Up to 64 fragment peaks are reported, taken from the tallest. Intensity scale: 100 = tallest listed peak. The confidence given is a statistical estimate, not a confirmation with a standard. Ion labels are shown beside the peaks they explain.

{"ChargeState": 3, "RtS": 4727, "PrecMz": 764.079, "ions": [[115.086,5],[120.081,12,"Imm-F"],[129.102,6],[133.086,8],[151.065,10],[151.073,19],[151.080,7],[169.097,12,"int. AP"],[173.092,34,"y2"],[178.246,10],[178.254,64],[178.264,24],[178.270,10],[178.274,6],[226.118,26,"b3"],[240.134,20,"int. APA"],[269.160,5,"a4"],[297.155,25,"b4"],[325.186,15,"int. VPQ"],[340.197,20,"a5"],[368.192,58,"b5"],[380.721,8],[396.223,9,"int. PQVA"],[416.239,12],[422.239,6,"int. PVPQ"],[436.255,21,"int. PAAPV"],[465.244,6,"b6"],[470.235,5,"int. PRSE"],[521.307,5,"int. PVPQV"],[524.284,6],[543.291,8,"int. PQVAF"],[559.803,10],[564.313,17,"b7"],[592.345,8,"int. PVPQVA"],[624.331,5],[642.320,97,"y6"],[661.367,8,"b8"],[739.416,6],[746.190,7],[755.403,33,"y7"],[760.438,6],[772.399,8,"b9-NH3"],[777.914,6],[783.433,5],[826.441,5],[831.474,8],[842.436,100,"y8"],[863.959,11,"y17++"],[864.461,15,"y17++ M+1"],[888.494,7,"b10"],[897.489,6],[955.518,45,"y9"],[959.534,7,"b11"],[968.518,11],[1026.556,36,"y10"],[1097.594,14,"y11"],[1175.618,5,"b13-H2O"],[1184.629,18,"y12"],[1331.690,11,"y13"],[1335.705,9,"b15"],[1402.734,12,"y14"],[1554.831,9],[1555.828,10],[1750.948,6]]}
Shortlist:
* GAPAAPVPQVAFSAALSLPRSEPG (prob. 99%)
Mods: none
Molecular formula: C103H164N28O31
Matched intensity: 72%
Backbone bonds with an ion: 16 of 23
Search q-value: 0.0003

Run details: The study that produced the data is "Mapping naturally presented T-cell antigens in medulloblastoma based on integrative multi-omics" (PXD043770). The sample is from Homo sapiens. The sample: material: brain tumor tissue; clinical group: medulloblastoma; extract: HLA class II immunoprecipitation (Tü39 and L243). Enzyme field: none; sample not digested. Fragmentation was carried out by HCD, with Orbitrap Fusion Lumos as the instrument.